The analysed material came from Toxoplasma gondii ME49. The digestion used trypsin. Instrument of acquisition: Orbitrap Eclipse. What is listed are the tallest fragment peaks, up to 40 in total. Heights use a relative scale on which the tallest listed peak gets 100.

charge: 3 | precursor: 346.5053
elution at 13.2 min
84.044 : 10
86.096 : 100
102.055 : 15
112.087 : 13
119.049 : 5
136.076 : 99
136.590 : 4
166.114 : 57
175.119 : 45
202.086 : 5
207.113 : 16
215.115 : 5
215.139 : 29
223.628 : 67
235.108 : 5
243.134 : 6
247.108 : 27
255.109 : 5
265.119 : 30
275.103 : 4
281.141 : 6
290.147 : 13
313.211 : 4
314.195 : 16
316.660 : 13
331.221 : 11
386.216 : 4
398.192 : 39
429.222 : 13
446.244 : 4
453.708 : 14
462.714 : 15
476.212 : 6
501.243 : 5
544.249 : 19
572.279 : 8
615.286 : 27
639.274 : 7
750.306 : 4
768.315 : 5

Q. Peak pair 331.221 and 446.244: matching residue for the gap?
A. Gap of 115.023 observed, consistent with residue mass 115.027 for aspartate (D).

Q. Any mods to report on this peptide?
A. No reportable modification.

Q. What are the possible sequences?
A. LEYADDRR
Probability correct: 99%
Lower-ranked matches: -

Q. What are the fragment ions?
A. 84.04 -> immonium E-H2O, 86.10 -> immonium L/I, 102.06 -> immonium E, 112.09 -> immonium R-NH3, 136.08 -> immonium Y, 166.11 -> y2(2+), 175.12 -> y1, 207.11 -> internal-YA-CO, 215.12 -> y3-NH3(2+), 215.14 -> a2, 223.63 -> y3(2+), 235.11 -> internal-YA, 243.13 -> b2, 281.14 -> y4(2+), 313.21 -> y2-H2O, 314.20 -> y2-NH3, 316.66 -> y5(2+), 331.22 -> y2, 398.19 -> y6(2+), 429.22 -> y3-NH3, 446.24 -> y3, 453.71 -> y7-H2O(2+), 462.71 -> y7(2+), 544.25 -> y4-NH3, 615.29 -> y5-NH3

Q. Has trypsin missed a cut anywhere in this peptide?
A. 1 missed, following R7.

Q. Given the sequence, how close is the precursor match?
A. +0.3 ppm, based on a calculated m/z of 346.5052.

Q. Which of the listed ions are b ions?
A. b2.

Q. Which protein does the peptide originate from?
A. Rhoptry neck protein RON3 (RON3, S8EX30), residues 852 to 859.